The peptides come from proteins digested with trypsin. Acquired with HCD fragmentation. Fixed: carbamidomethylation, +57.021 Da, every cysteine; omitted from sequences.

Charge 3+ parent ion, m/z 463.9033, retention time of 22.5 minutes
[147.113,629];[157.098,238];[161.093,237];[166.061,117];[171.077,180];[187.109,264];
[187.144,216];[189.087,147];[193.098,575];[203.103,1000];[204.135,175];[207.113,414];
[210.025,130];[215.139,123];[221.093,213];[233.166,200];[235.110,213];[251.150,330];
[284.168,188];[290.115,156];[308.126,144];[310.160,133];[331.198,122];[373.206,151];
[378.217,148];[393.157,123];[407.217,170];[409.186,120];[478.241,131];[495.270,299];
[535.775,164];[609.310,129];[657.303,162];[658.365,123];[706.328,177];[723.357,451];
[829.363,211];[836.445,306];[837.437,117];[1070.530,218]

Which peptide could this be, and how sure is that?
VGYSFINNPNHK [very strong, 99%]

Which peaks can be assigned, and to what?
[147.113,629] y1;[157.098,238] b2;[161.093,237] ?;[166.061,117] ?;[171.077,180] ?;[187.109,264] ?;
[187.144,216] ?;[189.087,147] ?;[193.098,575] ?;[203.103,1000] ?;[204.135,175] ?;[207.113,414] ?;
[210.025,130] ?;[215.139,123] ?;[221.093,213] ?;[233.166,200] ?;[235.110,213] ?;[251.150,330] ?;
[284.168,188] ?;[290.115,156] int(GYS-H2O);[308.126,144] int(GYS);[310.160,133] ?;[331.198,122] ?;[373.206,151] ?;
[378.217,148] ?;[393.157,123] ?;[407.217,170] ?;[409.186,120] ?;[478.241,131] y4-NH3;[495.270,299] y4;
[535.775,164] y9(2+);[609.310,129] y5;[657.303,162] ?;[658.365,123] ?;[706.328,177] y6-NH3;[723.357,451] y6;
[829.363,211] ?;[836.445,306] y7;[837.437,117] ?;[1070.530,218] ?

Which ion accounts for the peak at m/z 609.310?
m/z 609.310 is assigned as y5, that is, the last 5 residues (NPNHK), charge 1+.

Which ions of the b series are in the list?
b2.